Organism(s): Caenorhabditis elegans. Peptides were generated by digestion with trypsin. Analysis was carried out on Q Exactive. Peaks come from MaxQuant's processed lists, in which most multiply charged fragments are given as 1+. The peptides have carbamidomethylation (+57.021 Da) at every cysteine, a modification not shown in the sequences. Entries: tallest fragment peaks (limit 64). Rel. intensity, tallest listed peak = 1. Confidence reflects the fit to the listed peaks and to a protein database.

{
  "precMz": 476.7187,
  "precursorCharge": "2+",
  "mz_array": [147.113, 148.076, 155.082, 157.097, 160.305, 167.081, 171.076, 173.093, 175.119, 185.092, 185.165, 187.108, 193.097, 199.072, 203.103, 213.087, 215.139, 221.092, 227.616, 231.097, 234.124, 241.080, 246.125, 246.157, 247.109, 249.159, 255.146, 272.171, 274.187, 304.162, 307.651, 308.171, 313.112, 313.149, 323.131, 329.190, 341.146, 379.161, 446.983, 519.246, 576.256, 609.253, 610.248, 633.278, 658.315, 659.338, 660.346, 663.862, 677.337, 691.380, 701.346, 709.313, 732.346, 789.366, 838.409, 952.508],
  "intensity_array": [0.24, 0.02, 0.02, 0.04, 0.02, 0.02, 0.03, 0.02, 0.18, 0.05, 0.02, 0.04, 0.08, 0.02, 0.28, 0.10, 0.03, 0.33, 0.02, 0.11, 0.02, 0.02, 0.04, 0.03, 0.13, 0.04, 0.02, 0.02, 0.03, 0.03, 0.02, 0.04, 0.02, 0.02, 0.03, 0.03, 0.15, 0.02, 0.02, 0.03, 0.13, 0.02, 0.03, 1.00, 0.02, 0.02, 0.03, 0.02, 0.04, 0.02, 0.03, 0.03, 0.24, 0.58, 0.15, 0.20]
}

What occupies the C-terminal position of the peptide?
Arginine, written R.

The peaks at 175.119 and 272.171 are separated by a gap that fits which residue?
For a gap of 97.052, the match is proline (P), with residue mass 97.053.

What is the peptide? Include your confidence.
YGVGSCGPR
How sure: very high, 99%

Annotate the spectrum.
y6 633.278; y8 789.366; b2 221.092; y7 732.346; y1 175.119; y5 576.256; a2 193.097; int GV 157.097; y3 329.190; y2 272.171; y2-NH3 255.146; int GP 155.082

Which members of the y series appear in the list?
y1, y2, y3, y5, y6, y7 and y8.